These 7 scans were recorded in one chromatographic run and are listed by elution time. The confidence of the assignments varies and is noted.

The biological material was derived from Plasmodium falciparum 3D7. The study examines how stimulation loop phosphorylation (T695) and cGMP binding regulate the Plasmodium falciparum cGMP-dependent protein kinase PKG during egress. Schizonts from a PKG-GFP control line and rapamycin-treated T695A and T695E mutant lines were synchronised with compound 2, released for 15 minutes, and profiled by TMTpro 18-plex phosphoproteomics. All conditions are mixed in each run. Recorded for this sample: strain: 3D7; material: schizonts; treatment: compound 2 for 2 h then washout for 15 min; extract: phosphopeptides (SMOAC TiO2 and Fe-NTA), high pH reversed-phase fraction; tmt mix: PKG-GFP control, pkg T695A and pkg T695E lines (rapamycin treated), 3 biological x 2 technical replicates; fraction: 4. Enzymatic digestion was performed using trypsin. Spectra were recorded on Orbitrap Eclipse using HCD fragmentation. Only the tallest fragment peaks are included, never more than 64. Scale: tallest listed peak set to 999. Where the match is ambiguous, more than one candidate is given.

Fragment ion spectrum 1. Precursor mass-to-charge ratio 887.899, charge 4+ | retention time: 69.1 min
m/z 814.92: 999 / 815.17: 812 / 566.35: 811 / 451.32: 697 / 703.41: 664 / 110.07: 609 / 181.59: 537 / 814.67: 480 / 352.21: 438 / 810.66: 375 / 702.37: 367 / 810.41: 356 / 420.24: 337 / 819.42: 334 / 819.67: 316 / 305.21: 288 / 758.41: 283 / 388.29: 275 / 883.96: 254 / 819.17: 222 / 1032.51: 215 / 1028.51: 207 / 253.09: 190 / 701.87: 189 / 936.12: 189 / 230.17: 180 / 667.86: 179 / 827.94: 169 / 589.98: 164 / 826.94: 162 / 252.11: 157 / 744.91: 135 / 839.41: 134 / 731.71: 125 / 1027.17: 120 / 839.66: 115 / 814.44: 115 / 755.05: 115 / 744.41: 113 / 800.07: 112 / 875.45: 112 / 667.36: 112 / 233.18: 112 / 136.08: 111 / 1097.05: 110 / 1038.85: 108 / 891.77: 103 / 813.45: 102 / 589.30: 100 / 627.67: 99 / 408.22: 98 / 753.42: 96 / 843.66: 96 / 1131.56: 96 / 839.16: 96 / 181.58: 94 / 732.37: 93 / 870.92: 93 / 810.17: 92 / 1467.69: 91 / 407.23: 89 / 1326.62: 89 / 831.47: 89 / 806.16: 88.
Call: (tmtpro)-DISLSRNENS(ph)IHNIS(ph)ENS(ph)YQHDK(tmtpro)
Estimated probability: 60%
Not ruled out: (tmtpro)-DIS(ph)LSRNENSIHNIS(ph)ENS(ph)YQHDK(tmtpro) (10%); (tmtpro)-DISLSRNENS(ph)IHNIS(ph)ENSY(ph)QHDK(tmtpro) (10%); (tmtpro)-DISLS(ph)RNENSIHNIS(ph)ENS(ph)YQHDK(tmtpro) (5%)
Fragment ions for the leading candidate:
m/z 814.92: 999 <unknown> / 815.17: 812 <unknown> / 566.35: 811 <y2> / 451.32: 697 <y1> / 703.41: 664 <y3> / 110.07: 609 <immonium H> / 181.59: 537 <unknown> / 814.67: 480 <unknown> / 352.21: 438 <y3++> / 810.66: 375 <unknown> / 702.37: 367 <unknown> / 810.41: 356 <unknown> / 420.24: 337 <b1> / 819.42: 334 <unknown> / 819.67: 316 <unknown> / 305.21: 288 <cleaved tag> / 758.41: 283 <b11-H3PO4++> / 388.29: 275 <unknown> / 883.96: 254 <b13-H3PO4++> / 819.17: 222 <unknown> / 1032.51: 215 <unknown> / 1028.51: 207 <unknown> / 253.09: 190 <unknown> / 701.87: 189 <b10-H3PO4++> / 936.12: 189 <unknown> / 230.17: 180 <unknown> / 667.86: 179 <b9++ M+1> / 827.94: 169 <unknown> / 589.98: 164 <unknown> / 826.94: 162 <b12-H3PO4++> / 252.11: 157 <unknown> / 744.91: 135 <unknown> / 839.41: 134 <unknown> / 731.71: 125 <unknown> / 1027.17: 120 <unknown> / 839.66: 115 <unknown> / 814.44: 115 <y4-NH3> / 755.05: 115 <unknown> / 744.41: 113 <unknown> / 800.07: 112 <unknown> / 875.45: 112 <unknown> / 667.36: 112 <b9++> / 233.18: 112 <unknown> / 136.08: 111 <immonium Y> / 1097.05: 110 <unknown> / 1038.85: 108 <unknown> / 891.77: 103 <unknown> / 813.45: 102 <unknown> / 589.30: 100 <y7-H3PO4++> / 627.67: 99 <unknown> / 408.22: 98 <unknown> / 753.42: 96 <unknown> / 843.66: 96 <unknown> / 1131.56: 96 <unknown> / 839.16: 96 <unknown> / 181.58: 94 <unknown> / 732.37: 93 <unknown> / 870.92: 93 <unknown> / 810.17: 92 <unknown> / 1467.69: 91 <unknown> / 407.23: 89 <y4-H2O++> / 1326.62: 89 <unknown> / 831.47: 89 <y4> / 806.16: 88 <unknown>.

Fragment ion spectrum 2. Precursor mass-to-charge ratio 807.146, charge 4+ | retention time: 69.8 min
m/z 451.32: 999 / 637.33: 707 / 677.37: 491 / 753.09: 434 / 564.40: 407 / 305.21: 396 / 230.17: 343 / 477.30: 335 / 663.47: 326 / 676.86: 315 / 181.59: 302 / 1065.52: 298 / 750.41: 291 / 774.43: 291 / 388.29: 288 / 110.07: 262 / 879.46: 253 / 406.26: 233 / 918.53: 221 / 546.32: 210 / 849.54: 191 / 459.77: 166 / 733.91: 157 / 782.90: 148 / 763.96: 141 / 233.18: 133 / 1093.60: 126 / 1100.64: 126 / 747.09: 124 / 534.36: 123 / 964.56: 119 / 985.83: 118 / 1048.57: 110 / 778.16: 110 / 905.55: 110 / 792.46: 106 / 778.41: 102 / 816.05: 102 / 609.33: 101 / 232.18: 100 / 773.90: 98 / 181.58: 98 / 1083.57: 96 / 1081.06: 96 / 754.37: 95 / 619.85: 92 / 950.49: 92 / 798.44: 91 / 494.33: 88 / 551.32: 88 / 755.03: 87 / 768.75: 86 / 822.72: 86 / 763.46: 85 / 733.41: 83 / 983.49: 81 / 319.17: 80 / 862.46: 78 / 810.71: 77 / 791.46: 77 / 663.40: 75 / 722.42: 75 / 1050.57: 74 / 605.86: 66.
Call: (tmtpro)-TAC(cam)IEADT(ph)SDN(deam)HK(tmtpro)EDADVIK(tmtpro)
Estimated probability: 50%
Not ruled out: (tmtpro)-TAC(cam)IEADTS(ph)DNHK(tmtpro)EDADVIK(tmtpro) picked at isotope +1 (30%); (tmtpro)-TAC(cam)IEADT(ph)SDNHK(tmtpro)EDADVIK(tmtpro) picked at isotope +1 (10%)
Fragment ions for the leading candidate:
m/z 451.32: 999 <y1> / 637.33: 707 <b3> / 677.37: 491 <unknown> / 753.09: 434 <unknown> / 564.40: 407 <y2> / 305.21: 396 <cleaved tag> / 230.17: 343 <unknown> / 477.30: 335 <b2> / 663.47: 326 <y3> / 676.86: 315 <unknown> / 181.59: 302 <unknown> / 1065.52: 298 <b7> / 750.41: 291 <b4> / 774.43: 291 <unknown> / 388.29: 288 <unknown> / 110.07: 262 <immonium H> / 879.46: 253 <b5> / 406.26: 233 <b1> / 918.53: 221 <unknown> / 546.32: 210 <unknown> / 849.54: 191 <y5> / 459.77: 166 <unknown> / 733.91: 157 <unknown> / 782.90: 148 <unknown> / 763.96: 141 <y8++ M+1> / 233.18: 133 <unknown> / 1093.60: 126 <y7> / 1100.64: 126 <unknown> / 747.09: 124 <unknown> / 534.36: 123 <unknown> / 964.56: 119 <y6> / 985.83: 118 <unknown> / 1048.57: 110 <unknown> / 778.16: 110 <unknown> / 905.55: 110 <unknown> / 792.46: 106 <unknown> / 778.41: 102 <unknown> / 816.05: 102 <unknown> / 609.33: 101 <a3> / 232.18: 100 <unknown> / 773.90: 98 <unknown> / 181.58: 98 <unknown> / 1083.57: 96 <unknown> / 1081.06: 96 <unknown> / 754.37: 95 <unknown> / 619.85: 92 <unknown> / 950.49: 92 <b6> / 798.44: 91 <unknown> / 494.33: 88 <unknown> / 551.32: 88 <unknown> / 755.03: 87 <unknown> / 768.75: 86 <unknown> / 822.72: 86 <unknown> / 763.46: 85 <y8++> / 733.41: 83 <unknown> / 983.49: 81 <unknown> / 319.17: 80 <unknown> / 862.46: 78 <unknown> / 810.71: 77 <unknown> / 791.46: 77 <unknown> / 663.40: 75 <unknown> / 722.42: 75 <a4> / 1050.57: 74 <unknown> / 605.86: 66 <unknown>.

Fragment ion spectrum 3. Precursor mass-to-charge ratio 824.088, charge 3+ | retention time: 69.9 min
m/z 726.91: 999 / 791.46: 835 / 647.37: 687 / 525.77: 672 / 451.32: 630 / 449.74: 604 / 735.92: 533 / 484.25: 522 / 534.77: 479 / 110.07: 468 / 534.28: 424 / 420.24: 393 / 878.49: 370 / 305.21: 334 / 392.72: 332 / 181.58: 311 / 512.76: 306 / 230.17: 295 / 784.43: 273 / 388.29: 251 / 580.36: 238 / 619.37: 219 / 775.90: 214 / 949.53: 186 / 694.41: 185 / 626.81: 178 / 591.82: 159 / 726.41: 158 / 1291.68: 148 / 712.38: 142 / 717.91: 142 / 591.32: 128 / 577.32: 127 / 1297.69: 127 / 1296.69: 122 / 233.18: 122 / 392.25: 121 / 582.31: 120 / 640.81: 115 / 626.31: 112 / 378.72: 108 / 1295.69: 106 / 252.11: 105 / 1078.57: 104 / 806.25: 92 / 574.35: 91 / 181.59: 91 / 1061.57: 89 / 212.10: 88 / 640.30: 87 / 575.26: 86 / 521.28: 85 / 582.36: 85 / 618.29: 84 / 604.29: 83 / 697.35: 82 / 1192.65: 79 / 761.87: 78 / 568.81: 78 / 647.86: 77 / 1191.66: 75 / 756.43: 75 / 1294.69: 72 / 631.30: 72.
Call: (tmtpro)-N(deam)NIHNS(ph)TLLEASPNEK(tmtpro)
Estimated probability: 90%
Fragment ions:
m/z 726.91: 999 <unknown> / 791.46: 835 <y4> / 647.37: 687 <b3> / 525.77: 672 <unknown> / 451.32: 630 <y1> / 449.74: 604 <b5++> / 735.92: 533 <unknown> / 484.25: 522 <b6-H3PO4++> / 534.77: 479 <b7-H3PO4++> / 110.07: 468 <immonium H> / 534.28: 424 <b2> / 420.24: 393 <b1> / 878.49: 370 <y5> / 305.21: 334 <cleaved tag> / 392.72: 332 <b4++> / 181.58: 311 <unknown> / 512.76: 306 <unknown> / 230.17: 295 <unknown> / 784.43: 273 <b4> / 388.29: 251 <unknown> / 580.36: 238 <y2> / 619.37: 219 <a3> / 775.90: 214 <unknown> / 949.53: 186 <y6> / 694.41: 185 <y3> / 626.81: 178 <unknown> / 591.82: 159 <b8-H3PO4++ M+1> / 726.41: 158 <unknown> / 1291.68: 148 <unknown> / 712.38: 142 <b10-H3PO4++> / 717.91: 142 <unknown> / 591.32: 128 <b8-H3PO4++> / 577.32: 127 <unknown> / 1297.69: 127 <unknown> / 1296.69: 122 <unknown> / 233.18: 122 <unknown> / 392.25: 121 <a1> / 582.31: 120 <unknown> / 640.81: 115 <b8++ M+1> / 626.31: 112 <unknown> / 378.72: 108 <unknown> / 1295.69: 106 <unknown> / 252.11: 105 <int. HN> / 1078.57: 104 <y7> / 806.25: 92 <unknown> / 574.35: 91 <unknown> / 181.59: 91 <unknown> / 1061.57: 89 <unknown> / 212.10: 88 <int. PN> / 640.30: 87 <b8++> / 575.26: 86 <unknown> / 521.28: 85 <unknown> / 582.36: 85 <unknown> / 618.29: 84 <unknown> / 604.29: 83 <unknown> / 697.35: 82 <unknown> / 1192.65: 79 <y8 M+1> / 761.87: 78 <unknown> / 568.81: 78 <unknown> / 647.86: 77 <b9-H3PO4++> / 1191.66: 75 <y8> / 756.43: 75 <a4> / 1294.69: 72 <unknown> / 631.30: 72 <b8-H2O++>.

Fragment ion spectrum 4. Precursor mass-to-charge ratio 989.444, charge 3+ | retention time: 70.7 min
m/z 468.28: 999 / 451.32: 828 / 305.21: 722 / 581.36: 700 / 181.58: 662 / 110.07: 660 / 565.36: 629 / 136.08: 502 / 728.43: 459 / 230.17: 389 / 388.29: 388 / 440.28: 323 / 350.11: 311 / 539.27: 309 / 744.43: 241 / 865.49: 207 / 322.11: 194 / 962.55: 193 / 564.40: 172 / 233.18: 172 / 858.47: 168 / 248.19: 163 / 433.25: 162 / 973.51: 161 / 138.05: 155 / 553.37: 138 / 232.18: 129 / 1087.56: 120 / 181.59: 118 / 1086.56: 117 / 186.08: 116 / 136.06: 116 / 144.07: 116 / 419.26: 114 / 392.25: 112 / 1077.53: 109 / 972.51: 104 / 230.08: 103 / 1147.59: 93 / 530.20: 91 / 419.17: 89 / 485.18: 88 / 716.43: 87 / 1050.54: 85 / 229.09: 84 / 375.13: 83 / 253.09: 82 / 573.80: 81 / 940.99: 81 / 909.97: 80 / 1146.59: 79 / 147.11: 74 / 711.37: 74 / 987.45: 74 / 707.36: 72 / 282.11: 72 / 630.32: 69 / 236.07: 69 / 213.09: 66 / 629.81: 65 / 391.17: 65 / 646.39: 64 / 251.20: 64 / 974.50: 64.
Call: (tmtpro)-YIYNNNYNNDEPS(ph)DHYNK(tmtpro) picked at isotope +1
Estimated probability: 95%
Fragment ions:
m/z 468.28: 999 <b1> / 451.32: 828 <y1> / 305.21: 722 <cleaved tag> / 581.36: 700 <b2> / 181.58: 662 <unknown> / 110.07: 660 <immonium H> / 565.36: 629 <y2> / 136.08: 502 <immonium Y> / 728.43: 459 <y3> / 230.17: 389 <unknown> / 388.29: 388 <unknown> / 440.28: 323 <a1> / 350.11: 311 <unknown> / 539.27: 309 <unknown> / 744.43: 241 <b3> / 865.49: 207 <y4> / 322.11: 194 <unknown> / 962.55: 193 <unknown> / 564.40: 172 <unknown> / 233.18: 172 <unknown> / 858.47: 168 <b4> / 248.19: 163 <unknown> / 433.25: 162 <y4++> / 973.51: 161 <b5 M+1> / 138.05: 155 <unknown> / 553.37: 138 <a2> / 232.18: 129 <unknown> / 1087.56: 120 <b6 M+1> / 181.59: 118 <unknown> / 1086.56: 117 <b6> / 186.08: 116 <unknown> / 136.06: 116 <unknown> / 144.07: 116 <unknown> / 419.26: 114 <unknown> / 392.25: 112 <unknown> / 1077.53: 109 <unknown> / 972.51: 104 <b5> / 230.08: 103 <int. ND> / 1147.59: 93 <y7-H3PO4 M+1> / 530.20: 91 <int. DHYN> / 419.17: 89 <unknown> / 485.18: 88 <unknown> / 716.43: 87 <a3> / 1050.54: 85 <unknown> / 229.09: 84 <int. NN> / 375.13: 83 <unknown> / 253.09: 82 <int. DH> / 573.80: 81 <y7-H3PO4++> / 940.99: 81 <unknown> / 909.97: 80 <unknown> / 1146.59: 79 <y7-H3PO4> / 147.11: 74 <unknown> / 711.37: 74 <unknown> / 987.45: 74 <unknown> / 707.36: 72 <unknown> / 282.11: 72 <unknown> / 630.32: 69 <unknown> / 236.07: 69 <unknown> / 213.09: 66 <unknown> / 629.81: 65 <unknown> / 391.17: 65 <unknown> / 646.39: 64 <unknown> / 251.20: 64 <unknown> / 974.50: 64 <unknown>.

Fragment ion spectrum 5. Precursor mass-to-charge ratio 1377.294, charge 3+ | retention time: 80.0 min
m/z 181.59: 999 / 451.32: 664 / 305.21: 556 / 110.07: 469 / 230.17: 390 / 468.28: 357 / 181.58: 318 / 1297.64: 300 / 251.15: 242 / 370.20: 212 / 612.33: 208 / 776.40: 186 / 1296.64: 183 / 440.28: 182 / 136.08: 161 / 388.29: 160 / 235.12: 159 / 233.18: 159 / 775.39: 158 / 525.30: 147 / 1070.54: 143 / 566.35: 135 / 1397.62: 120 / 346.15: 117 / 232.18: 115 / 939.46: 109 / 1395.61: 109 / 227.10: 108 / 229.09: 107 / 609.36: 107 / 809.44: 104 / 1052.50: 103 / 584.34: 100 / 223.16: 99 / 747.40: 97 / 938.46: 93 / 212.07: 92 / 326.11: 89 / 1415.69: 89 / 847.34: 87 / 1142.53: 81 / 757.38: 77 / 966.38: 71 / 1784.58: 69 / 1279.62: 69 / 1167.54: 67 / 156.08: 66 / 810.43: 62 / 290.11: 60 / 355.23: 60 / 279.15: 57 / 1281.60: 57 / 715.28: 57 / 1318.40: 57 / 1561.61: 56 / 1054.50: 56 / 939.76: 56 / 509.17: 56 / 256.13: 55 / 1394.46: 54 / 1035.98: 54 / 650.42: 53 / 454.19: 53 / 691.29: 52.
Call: (tmtpro)-YGSYYNNNDIS(ph)NSNNNNIHLHPEFNNEDK(tmtpro) picked at isotope +1
Estimated probability: 45%
Not ruled out: (tmtpro)-YGSYYNNNDISNS(ph)NNNNIHLHPEFNNEDK(tmtpro) picked at isotope +1 (35%); none of these (20%)
Fragment ions for the leading candidate:
m/z 181.59: 999 <unknown> / 451.32: 664 <y1> / 305.21: 556 <cleaved tag> / 110.07: 469 <immonium H> / 230.17: 390 <unknown> / 468.28: 357 <b1> / 181.58: 318 <unknown> / 1297.64: 300 <y8 M+1> / 251.15: 242 <unknown> / 370.20: 212 <unknown> / 612.33: 208 <b3> / 776.40: 186 <b4 M+1> / 1296.64: 183 <y8> / 440.28: 182 <a1> / 136.08: 161 <immonium Y> / 388.29: 160 <unknown> / 235.12: 159 <unknown> / 233.18: 159 <unknown> / 775.39: 158 <b4> / 525.30: 147 <b2> / 1070.54: 143 <y6> / 566.35: 135 <y2> / 1397.62: 120 <unknown> / 346.15: 117 <unknown> / 232.18: 115 <unknown> / 939.46: 109 <b5 M+1> / 1395.61: 109 <b9> / 227.10: 108 <unknown> / 229.09: 107 <unknown> / 609.36: 107 <unknown> / 809.44: 104 <y4> / 1052.50: 103 <b6> / 584.34: 100 <a3> / 223.16: 99 <unknown> / 747.40: 97 <a4> / 938.46: 93 <b5> / 212.07: 92 <unknown> / 326.11: 89 <unknown> / 1415.69: 89 <y9-H2O> / 847.34: 87 <unknown> / 1142.53: 81 <unknown> / 757.38: 77 <b4-H2O> / 966.38: 71 <unknown> / 1784.58: 69 <unknown> / 1279.62: 69 <y8-NH3> / 1167.54: 67 <unknown> / 156.08: 66 <unknown> / 810.43: 62 <unknown> / 290.11: 60 <unknown> / 355.23: 60 <unknown> / 279.15: 57 <unknown> / 1281.60: 57 <unknown> / 715.28: 57 <unknown> / 1318.40: 57 <unknown> / 1561.61: 56 <unknown> / 1054.50: 56 <unknown> / 939.76: 56 <unknown> / 509.17: 56 <unknown> / 256.13: 55 <unknown> / 1394.46: 54 <unknown> / 1035.98: 54 <unknown> / 650.42: 53 <unknown> / 454.19: 53 <unknown> / 691.29: 52 <unknown>.

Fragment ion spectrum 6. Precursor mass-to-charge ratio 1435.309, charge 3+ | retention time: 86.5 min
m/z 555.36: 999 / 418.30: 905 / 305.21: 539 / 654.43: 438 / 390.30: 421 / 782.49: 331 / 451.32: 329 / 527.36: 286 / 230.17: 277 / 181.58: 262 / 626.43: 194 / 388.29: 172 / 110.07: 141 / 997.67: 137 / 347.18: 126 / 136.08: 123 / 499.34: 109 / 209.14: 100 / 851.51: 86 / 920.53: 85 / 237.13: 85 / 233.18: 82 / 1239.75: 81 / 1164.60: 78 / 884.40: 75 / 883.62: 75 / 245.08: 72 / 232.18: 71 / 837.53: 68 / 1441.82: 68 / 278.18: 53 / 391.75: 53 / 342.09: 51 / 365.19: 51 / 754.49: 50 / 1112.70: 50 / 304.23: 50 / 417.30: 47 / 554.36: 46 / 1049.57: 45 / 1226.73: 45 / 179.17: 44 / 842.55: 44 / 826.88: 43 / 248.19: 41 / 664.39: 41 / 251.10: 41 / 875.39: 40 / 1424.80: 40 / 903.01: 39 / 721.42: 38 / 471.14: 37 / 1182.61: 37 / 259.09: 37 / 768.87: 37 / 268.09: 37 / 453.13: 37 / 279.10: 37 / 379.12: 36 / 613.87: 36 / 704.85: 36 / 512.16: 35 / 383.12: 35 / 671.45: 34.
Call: (tmtpro)-IHVQS(ph)SEDENEDDEEY(ph)DSYINTNDNK(tmtpro)K(tmtpro) picked at isotope +1
Estimated probability: 30%
Not ruled out: (tmtpro)-IHVQSS(ph)EDENEDDEEY(ph)DSYINTNDNK(tmtpro)K(tmtpro) picked at isotope +1 (25%); (tmtpro)-IHVQS(ph)SEDENEDDEEYDS(ph)YINTNDNK(tmtpro)K(tmtpro) picked at isotope +1 (15%); (tmtpro)-IHVQSS(ph)EDENEDDEEYDS(ph)YINTNDNK(tmtpro)K(tmtpro) picked at isotope +1 (15%); none of these (15%)
Fragment ions for the leading candidate:
m/z 555.36: 999 <b2> / 418.30: 905 <b1> / 305.21: 539 <cleaved tag> / 654.43: 438 <b3> / 390.30: 421 <a1> / 782.49: 331 <b4> / 451.32: 329 <y1> / 527.36: 286 <a2> / 230.17: 277 <unknown> / 181.58: 262 <unknown> / 626.43: 194 <a3> / 388.29: 172 <unknown> / 110.07: 141 <immonium H> / 997.67: 137 <y3> / 347.18: 126 <unknown> / 136.08: 123 <immonium Y> / 499.34: 109 <y3++> / 209.14: 100 <int. HV-CO> / 851.51: 86 <b5-H3PO4> / 920.53: 85 <unknown> / 237.13: 85 <int. HV> / 233.18: 82 <unknown> / 1239.75: 81 <unknown> / 1164.60: 78 <unknown> / 884.40: 75 <unknown> / 883.62: 75 <y2> / 245.08: 72 <int. ED> / 232.18: 71 <unknown> / 837.53: 68 <unknown> / 1441.82: 68 <y7> / 278.18: 53 <b2++> / 391.75: 53 <b4++> / 342.09: 51 <unknown> / 365.19: 51 <int. HVQ> / 754.49: 50 <a4> / 1112.70: 50 <y4> / 304.23: 50 <unknown> / 417.30: 47 <unknown> / 554.36: 46 <unknown> / 1049.57: 45 <unknown> / 1226.73: 45 <y5> / 179.17: 44 <unknown> / 842.55: 44 <unknown> / 826.88: 43 <unknown> / 248.19: 41 <unknown> / 664.39: 41 <y6++> / 251.10: 41 <int. SY> / 875.39: 40 <unknown> / 1424.80: 40 <y7-NH3> / 903.01: 39 <y10++> / 721.42: 38 <y7++> / 471.14: 37 <unknown> / 1182.61: 37 <b8-H3PO4> / 259.09: 37 <int. EE> / 768.87: 37 <unknown> / 268.09: 37 <unknown> / 453.13: 37 <unknown> / 279.10: 37 <unknown> / 379.12: 36 <unknown> / 613.87: 36 <y5++> / 704.85: 36 <unknown> / 512.16: 35 <unknown> / 383.12: 35 <unknown> / 671.45: 34 <unknown>.

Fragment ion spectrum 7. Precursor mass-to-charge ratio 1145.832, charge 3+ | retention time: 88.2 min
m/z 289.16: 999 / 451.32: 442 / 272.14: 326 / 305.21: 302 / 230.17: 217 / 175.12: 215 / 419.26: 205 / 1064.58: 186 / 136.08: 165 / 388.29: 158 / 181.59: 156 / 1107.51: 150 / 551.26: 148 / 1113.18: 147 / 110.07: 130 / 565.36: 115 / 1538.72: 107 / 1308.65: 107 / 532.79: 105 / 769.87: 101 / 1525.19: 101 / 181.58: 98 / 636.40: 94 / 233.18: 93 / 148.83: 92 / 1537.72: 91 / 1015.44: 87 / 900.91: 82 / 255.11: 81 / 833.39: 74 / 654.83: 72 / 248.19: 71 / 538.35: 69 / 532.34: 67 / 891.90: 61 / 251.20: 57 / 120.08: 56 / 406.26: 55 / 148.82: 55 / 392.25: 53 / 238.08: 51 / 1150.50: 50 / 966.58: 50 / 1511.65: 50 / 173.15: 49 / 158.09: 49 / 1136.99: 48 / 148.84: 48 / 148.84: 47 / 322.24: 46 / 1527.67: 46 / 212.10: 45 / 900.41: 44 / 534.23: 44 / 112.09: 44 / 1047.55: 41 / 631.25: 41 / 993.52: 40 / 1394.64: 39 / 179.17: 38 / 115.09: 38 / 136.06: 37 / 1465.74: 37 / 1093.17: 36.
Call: (tmtpro)-NIRNFDEDNDQQYNVS(ph)FERDFDNR picked at isotope +1
Estimated probability: 90%
Fragment ions:
m/z 289.16: 999 <y2> / 451.32: 442 <unknown> / 272.14: 326 <y2-NH3> / 305.21: 302 <cleaved tag> / 230.17: 217 <unknown> / 175.12: 215 <y1> / 419.26: 205 <b1> / 1064.58: 186 <b6> / 136.08: 165 <immonium Y> / 388.29: 158 <unknown> / 181.59: 156 <unknown> / 1107.51: 150 <unknown> / 551.26: 148 <y4> / 1113.18: 147 <unknown> / 110.07: 130 <unknown> / 565.36: 115 <unknown> / 1538.72: 107 <b10 M+1> / 1308.65: 107 <b8> / 532.79: 105 <b6++> / 769.87: 101 <unknown> / 1525.19: 101 <unknown> / 181.58: 98 <unknown> / 636.40: 94 <unknown> / 233.18: 93 <unknown> / 148.83: 92 <unknown> / 1537.72: 91 <b10> / 1015.44: 87 <unknown> / 900.91: 82 <y14-H3PO4++ M+1> / 255.11: 81 <unknown> / 833.39: 74 <b11++> / 654.83: 72 <b8++> / 248.19: 71 <unknown> / 538.35: 69 <unknown> / 532.34: 67 <b2> / 891.90: 61 <unknown> / 251.20: 57 <unknown> / 120.08: 56 <immonium F> / 406.26: 55 <unknown> / 148.82: 55 <unknown> / 392.25: 53 <unknown> / 238.08: 51 <unknown> / 1150.50: 50 <unknown> / 966.58: 50 <unknown> / 1511.65: 50 <unknown> / 173.15: 49 <unknown> / 158.09: 49 <y1-NH3> / 1136.99: 48 <y18-H3PO4++> / 148.84: 48 <unknown> / 148.84: 47 <unknown> / 322.24: 46 <unknown> / 1527.67: 46 <unknown> / 212.10: 45 <unknown> / 900.41: 44 <y14-H3PO4++> / 534.23: 44 <y4-NH3> / 112.09: 44 <immonium R-NH3> / 1047.55: 41 <b6-NH3> / 631.25: 41 <unknown> / 993.52: 40 <unknown> / 1394.64: 39 <unknown> / 179.17: 38 <unknown> / 115.09: 38 <unknown> / 136.06: 37 <unknown> / 1465.74: 37 <unknown> / 1093.17: 36 <unknown>.